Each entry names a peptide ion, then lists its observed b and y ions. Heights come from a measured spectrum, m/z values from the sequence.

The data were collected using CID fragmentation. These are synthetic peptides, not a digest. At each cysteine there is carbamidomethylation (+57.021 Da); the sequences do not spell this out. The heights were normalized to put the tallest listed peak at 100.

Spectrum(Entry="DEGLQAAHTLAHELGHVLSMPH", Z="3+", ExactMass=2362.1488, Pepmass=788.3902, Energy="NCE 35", mz=[236.1047, 245.0768, 253.1295, 302.0983, 342.1809, 384.1700, 410.7104, 415.1823, 439.2211, 462.2145, 471.2020, 495.7631, 543.2409, 554.2751, 560.2844, 584.2861, 614.2780, 622.8046, 628.8138, 664.3324, 683.3545, 685.3151, 687.3259, 720.8745, 743.8679, 771.3983, 772.3786, 820.4134, 822.3741, 839.9277, 840.9081, 875.4463, 877.4349, 890.4423, 910.9648, 923.4218, 946.9843, 974.9941, 990.5003, 990.5189, 1031.5361, 1036.5059, 1056.0205, 1060.0469, 1104.5470, 1107.5430, 1119.5615, 1124.5682, 1244.6018, 1256.6205, 1327.6576, 1373.6444, 1440.7416, 1486.7285, 1541.7893, 1543.7500, 1678.8483, 1680.8088, 1749.8854, 1892.9613, 1948.9811], intensity=[3, 11, 37, 19, 3, 6, 8, 10, 25, 1, 16, 5, 7, 9, 8, 31, 12, 28, 10, 16, 28, 11, 81, 21, 50, 40, 56, 14, 14, 39, 72, 50, 44, 82, 54, 15, 55, 60, 53, 53, 12, 12, 100, 48, 61, 21, 15, 3, 9, 6, 3, 5, 1, 3, 1, 3, 1, 2, 1, 1, 1], annotation=["y4^2", "b2", "y2", "b3", "y6^2", "y3", "y7^2", "b4", "y8^2", "b9^2", "y4", "y9^2", "b5", "b11^2", "y10^2", "y5", "b6", "b12^2", "y11^2", "y12^2", "y6", "b7", "b13^2", "y13^2", "b14^2", "y14^2", "b15^2", "y7", "b8", "y15^2", "b16^2", "y16^2", "y8", "b17^2", "y17^2", "b9", "b18^2", "y18^2", "b19^2", "y9", "y19^2", "b10", "b20^2", "y20^2", "b21^2", "b11", "y10", "y21^2", "b12", "y11", "y12", "b13", "y13", "b14", "y14", "b15", "y15", "b16", "y16", "b18", "y18"])

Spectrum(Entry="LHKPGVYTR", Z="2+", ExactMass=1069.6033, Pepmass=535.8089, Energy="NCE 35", mz=[175.1190, 251.1503, 267.1634, 276.1666, 298.1635, 346.6899, 379.2452, 398.2292, 410.7374, 439.2299, 448.7531, 476.2980, 479.2669, 595.3198, 632.3879, 692.3726, 795.4512, 820.4676, 896.4988, 957.5265], intensity=[3, 63, 1, 2, 1, 1, 16, 1, 15, 2, 2, 1, 13, 2, 2, 100, 1, 46, 2, 1], annotation=["y1", "b2", "b5^2", "y2", "y5^2", "y6^2", "b3", "b7^2", "y7^2", "y3", "b8^2", "b4", "y8^2", "y5", "b6", "y6", "b7", "y7", "b8", "y8"])

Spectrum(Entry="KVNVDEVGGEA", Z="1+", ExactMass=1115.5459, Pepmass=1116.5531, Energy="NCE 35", mz=[333.1405, 342.2136, 432.2089, 441.2820, 556.3090, 561.2515, 676.2784, 685.3515, 775.3469, 784.4199, 841.4414, 889.3898, 898.4629, 988.4582, 1027.5055], intensity=[1, 1, 1, 7, 22, 1, 1, 17, 2, 58, 18, 3, 16, 2, 100], annotation=["y4", "b3", "y5", "b4", "b5", "y6", "y7", "b6", "y8", "b7", "b8", "y9", "b9", "y10", "b10"])

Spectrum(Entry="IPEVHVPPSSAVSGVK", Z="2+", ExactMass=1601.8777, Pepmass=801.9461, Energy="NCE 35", mz=[246.1812, 303.2027, 340.1867, 367.7058, 390.2347, 416.2322, 435.2476, 439.2551, 464.7585, 489.3031, 514.2928, 522.2797, 560.3402, 576.3140, 607.3324, 632.3564, 647.3723, 650.8484, 675.3824, 679.3591, 696.8777, 728.8934, 734.4043, 745.4041, 772.4352, 831.4570, 869.4880, 928.5098, 956.5200, 1027.5782, 1043.5520, 1114.5891, 1164.6372, 1213.6576, 1263.7056, 1300.6896, 1357.7111, 1392.7482, 1456.7794, 1489.8009], intensity=[2, 1, 3, 1, 3, 1, 2, 2, 1, 2, 4, 2, 1, 7, 3, 5, 10, 3, 52, 3, 4, 7, 2, 16, 7, 3, 1, 100, 2, 13, 1, 1, 10, 4, 1, 1, 2, 1, 2, 1], annotation=["y2", "y3", "b3", "y8^2", "y4", "y9^2", "b8^2", "b4", "y10^2", "y5", "y11^2", "b10^2", "y6", "b5", "b12^2", "y13^2", "y7", "b13^2", "b6", "b14^2", "y14^2", "b15^2", "y8", "y15^2", "b7", "y9", "b8", "y10", "b9", "y11", "b10", "b11", "y12", "b12", "y13", "b13", "b14", "y14", "b15", "y15"])

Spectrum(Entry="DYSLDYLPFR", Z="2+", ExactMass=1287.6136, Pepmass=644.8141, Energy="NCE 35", mz=[279.0975, 322.1874, 348.1974, 366.1296, 405.7109, 419.2401, 462.2529, 479.2137, 505.7689, 532.3242, 587.3006, 594.2406, 695.3875, 757.3039, 810.4145, 870.3880, 923.4985, 967.4407, 1010.5306, 1114.5092], intensity=[12, 1, 9, 9, 1, 100, 2, 7, 6, 36, 1, 17, 25, 19, 49, 64, 17, 1, 36, 2], annotation=["b2", "y2", "y5^2", "b3", "y6^2", "y3", "y7^2", "b4", "y8^2", "y4", "y9^2", "b5", "y5", "b6", "y6", "b7", "y7", "b8", "y8", "b9"])